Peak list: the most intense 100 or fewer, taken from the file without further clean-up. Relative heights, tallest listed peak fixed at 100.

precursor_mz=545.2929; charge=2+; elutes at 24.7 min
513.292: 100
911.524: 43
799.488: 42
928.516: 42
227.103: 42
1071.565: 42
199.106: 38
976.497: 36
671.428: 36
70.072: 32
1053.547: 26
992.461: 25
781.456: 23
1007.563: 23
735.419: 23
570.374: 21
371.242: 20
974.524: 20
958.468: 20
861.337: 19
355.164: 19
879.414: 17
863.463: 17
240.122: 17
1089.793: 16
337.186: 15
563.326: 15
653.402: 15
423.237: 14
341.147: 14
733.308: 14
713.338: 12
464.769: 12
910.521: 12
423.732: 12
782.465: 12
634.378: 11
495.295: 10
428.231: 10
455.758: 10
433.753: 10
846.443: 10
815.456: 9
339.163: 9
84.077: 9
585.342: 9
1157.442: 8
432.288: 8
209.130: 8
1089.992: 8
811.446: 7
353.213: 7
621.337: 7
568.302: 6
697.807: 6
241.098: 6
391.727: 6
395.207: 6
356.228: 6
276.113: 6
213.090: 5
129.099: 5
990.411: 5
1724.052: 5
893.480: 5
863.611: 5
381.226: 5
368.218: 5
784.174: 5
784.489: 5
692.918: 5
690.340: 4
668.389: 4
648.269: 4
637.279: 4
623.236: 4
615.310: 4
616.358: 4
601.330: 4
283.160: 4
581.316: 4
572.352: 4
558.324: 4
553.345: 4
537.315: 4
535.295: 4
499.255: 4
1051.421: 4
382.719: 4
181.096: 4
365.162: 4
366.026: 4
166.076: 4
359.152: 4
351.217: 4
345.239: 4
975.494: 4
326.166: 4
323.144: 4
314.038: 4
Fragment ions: y4 563.326, y5 +A 634.378, y6 +T 735.419, y6(2+) 368.218, y7 +Q 863.463, b2 +PE 227.103, b3 +Q 355.164, b7 811.446, b8 +M(+15.99) 958.468, y3-64 371.242, y5-64 570.374, y7-17 846.443, y7-18(2+) 423.237, y7-17(2+) 423.732, y8-64 928.516, y8-18 974.524, y8-17 975.494, a2 199.106, p-64(2+) 513.292
Candidates, best first: {"PEQTAKRM(+15.99)L": 0.99}
Precursor mass error: +5.9 ppm
Intensity explained: 35%
Cleavages seen: 6 of 8
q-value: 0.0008
Protein match: Intraflagellar transport protein 81 homolog (IFT81, Q8WYA0)
Residues: 58-66
Taxon: Homo sapiens
Measured neutral mass: 1088.571 Da

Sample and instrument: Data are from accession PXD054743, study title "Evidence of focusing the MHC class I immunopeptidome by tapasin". The sample was prepared from Homo sapiens. The study asks whether the peptide-editing chaperone tapasin focuses the MHC class I peptide repertoire toward high-affinity ligands. MHC class I peptides were eluted from 721.220 cells engineered to express tapasin and one of three closely related allomorphs: HLA-B*44:02 (tapasin dependent), HLA-B*44:05 (tapasin independent) or HLA-B*44:05 W147A (tapasin dependent). The peptides of each line were fractionated into pools and analysed by mass spectrometry. Digestion protocol: none (no protease). Instrument = TripleTOF 5600.